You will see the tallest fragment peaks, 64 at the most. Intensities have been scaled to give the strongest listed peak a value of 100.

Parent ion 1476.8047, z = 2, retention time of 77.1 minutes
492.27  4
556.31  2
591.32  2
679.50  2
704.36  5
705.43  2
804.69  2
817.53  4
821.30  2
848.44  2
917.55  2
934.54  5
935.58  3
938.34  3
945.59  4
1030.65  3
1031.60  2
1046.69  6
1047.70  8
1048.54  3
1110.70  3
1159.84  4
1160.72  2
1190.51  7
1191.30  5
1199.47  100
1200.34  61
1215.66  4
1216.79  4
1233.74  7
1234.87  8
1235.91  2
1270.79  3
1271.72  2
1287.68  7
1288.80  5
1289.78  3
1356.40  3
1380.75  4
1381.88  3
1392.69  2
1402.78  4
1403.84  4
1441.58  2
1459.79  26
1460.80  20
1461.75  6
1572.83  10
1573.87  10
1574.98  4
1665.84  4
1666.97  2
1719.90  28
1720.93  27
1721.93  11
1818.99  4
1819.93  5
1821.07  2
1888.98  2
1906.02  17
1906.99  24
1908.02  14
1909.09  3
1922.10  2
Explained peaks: y22++ 1199.47, y15 1719.90, y15 iso1 1720.93, y13 1459.79, b19 1906.99, y13 iso1 1460.80, y17 1906.02, b19 iso1 1908.02, y14 iso1 1573.87, y14 1572.83, y23++ 1234.87, b11 1047.70, b13 1233.74, y11 1287.68, y9 1046.69, y11 iso1 1288.80, y6 704.36, b10 934.54, y10 1159.84, y12 1402.78, y8 945.59, y12 iso1 1403.84, b14 1380.75, b17 1665.84, b13-H2O 1215.66, y7 817.53, y16 1818.99, b11 iso1 1048.54, b10 iso1 935.58, b11-NH3 1030.65, y11-NH3 1270.79, b14 iso1 1381.88, y25++ 1356.40, b17 iso1 1666.97, y5 591.32, b6 556.31, y10 iso1 1160.72, y6 iso1 705.43, b9 821.30, b10-NH3 917.55, y11-NH3 iso1 1271.72, b11-NH3 iso1 1031.60
First choice: LGANEAPPAIISVFLGDQLTQILDTVEK
Probability: 99%
Chemical formula: C133H218N32O43; Monoisotopic mass: 2951.5856 Da; Share of listed intensity explained: 75%; Bond coverage: 18 of 27; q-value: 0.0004; Stretches of unproven order: L1-A3, N4-E5, P7-A9, D24-K28

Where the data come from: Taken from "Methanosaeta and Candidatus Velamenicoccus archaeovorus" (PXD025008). Sample details: run type: fraction series; organism: Methanosaeta and Candidatus Velamenicoccus archaeovorus (enrichment culture); material: cells; medium: methanogenic medium with limonene as carbon source; extract: 10 000 S pellet (10kS cells); fraction: gel slice 02. Digested with trypsin. Mass spectrometer: LTQ Orbitrap Velos. Fragmentation method: CID. Low-resolution MS/MS; allow 0.5 m/z on fragment masses.